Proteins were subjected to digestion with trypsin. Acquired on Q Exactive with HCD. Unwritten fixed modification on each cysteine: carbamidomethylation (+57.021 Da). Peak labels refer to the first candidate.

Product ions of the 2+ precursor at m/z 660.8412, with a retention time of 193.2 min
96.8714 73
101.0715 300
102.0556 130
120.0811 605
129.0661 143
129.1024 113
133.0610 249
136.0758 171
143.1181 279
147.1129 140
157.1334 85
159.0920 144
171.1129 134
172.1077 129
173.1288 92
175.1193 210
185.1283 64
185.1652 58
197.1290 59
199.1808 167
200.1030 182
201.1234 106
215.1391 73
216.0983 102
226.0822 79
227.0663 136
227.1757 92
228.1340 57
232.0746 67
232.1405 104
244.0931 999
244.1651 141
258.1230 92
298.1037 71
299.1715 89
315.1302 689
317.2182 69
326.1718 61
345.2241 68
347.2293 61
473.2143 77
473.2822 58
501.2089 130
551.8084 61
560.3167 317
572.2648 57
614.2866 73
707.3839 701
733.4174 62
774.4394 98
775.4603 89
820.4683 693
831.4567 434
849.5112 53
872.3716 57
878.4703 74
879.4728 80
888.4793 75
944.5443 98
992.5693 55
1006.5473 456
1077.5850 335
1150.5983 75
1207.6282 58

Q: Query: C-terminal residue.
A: Arginine, written R.

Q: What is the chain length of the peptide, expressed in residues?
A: 11 residues in total.

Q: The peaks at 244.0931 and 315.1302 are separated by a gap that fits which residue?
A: Spacing 71.0371 -> alanine (A), residue mass 71.0371.

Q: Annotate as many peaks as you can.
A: 175.1193 is y1, 232.1405 is y2, 345.2241 is y3, 473.2822 is y4, 560.3167 is y5, 707.3839 is y6, 820.4683 is y7, 1006.5473 is y8, 1077.5850 is y9, 244.0931 is b2, 315.1302 is b3, 501.2089 is b4, 226.0822 is b2-H2O, 227.0663 is b2-NH3, 298.1037 is b3-NH3, 216.0983 is a2, 473.2143 is a4, 143.1181 is internal-LG-CO, 171.1129 is internal-LG, 172.1077 is internal-QA-CO, 200.1030 is internal-QA, 258.1230 is internal-AW, 299.1715 is internal-QLG, 101.0715 is imm(Q), 120.0811 is imm(F), 159.0920 is imm(W)

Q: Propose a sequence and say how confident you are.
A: DQAWLFSQLGR, 99%

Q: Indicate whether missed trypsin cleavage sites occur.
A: The peptide contains none.

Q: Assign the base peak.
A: m/z 244.0931: b2, the first 2 residues (DQ), charge 1+.